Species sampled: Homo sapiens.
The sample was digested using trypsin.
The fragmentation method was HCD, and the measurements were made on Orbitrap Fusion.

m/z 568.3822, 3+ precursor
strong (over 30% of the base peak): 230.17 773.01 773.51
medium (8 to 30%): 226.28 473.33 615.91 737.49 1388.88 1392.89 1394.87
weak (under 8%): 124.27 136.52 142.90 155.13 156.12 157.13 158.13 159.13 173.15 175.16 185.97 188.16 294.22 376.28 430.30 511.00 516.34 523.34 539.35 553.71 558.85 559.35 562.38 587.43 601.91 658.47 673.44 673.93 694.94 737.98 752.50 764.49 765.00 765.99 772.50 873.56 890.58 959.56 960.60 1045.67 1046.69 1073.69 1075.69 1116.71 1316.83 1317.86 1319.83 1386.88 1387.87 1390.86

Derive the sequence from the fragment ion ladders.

Precursor m/z 568.3822, charge 3+, neutral mass 1702.125 Da.

y ions in order from the C-terminus, measured from water plus a proton (19.018):
y1 376.28: +357.26 = K(+229.16)
y2 473.33: +97.05 = P
y(n) 1045.67: +572.34 = a stretch of undetermined residues
y(n) 1116.71: +71.04 = A
Step from the last y ion to MH+: 586.42 = K(+229.16) with the terminal +229.16

b ladder, read from the N-terminal end, beginning with a proton (1.007):
b1 587.43: +586.42 = K(+229.16) with the terminal +229.16
b2 658.47: +71.04 = A
b(n) 772.50: +114.03 = possibly N, or G + G
b(n) 873.56: +101.06 = T
Whole peptide (MH+, less water) minus the last b ion: 811.56 = a stretch of undetermined residues

Between the cleavages of b 873.56 and y 473.33, by the precursor mass: 357.25 = K(+229.16)

Sequence with mass gaps: (tmt)-K(tmt)A<gap 114.03>TK(tmt)PK(tmt).

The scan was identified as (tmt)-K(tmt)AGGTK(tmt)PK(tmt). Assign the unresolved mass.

The gap of 114.03 is GG, calculated 114.043.
Total: 1702.128 Da calculated, 1702.125 Da from the precursor.

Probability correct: 99%
Fragment matches: intact tag = 230.17, y2 = 473.33, b6(2+) = 615.91, b4 = 772.50, b1 = 587.43, y7 = 1116.71, y7(2+) 13C = 559.35, y7(2+) = 558.85, prec-18(3+) = 562.38, y6 = 1045.67, y6(2+) = 523.34, b5 = 873.56, b2 = 658.47, y1 = 376.28, b1(2+) = 294.22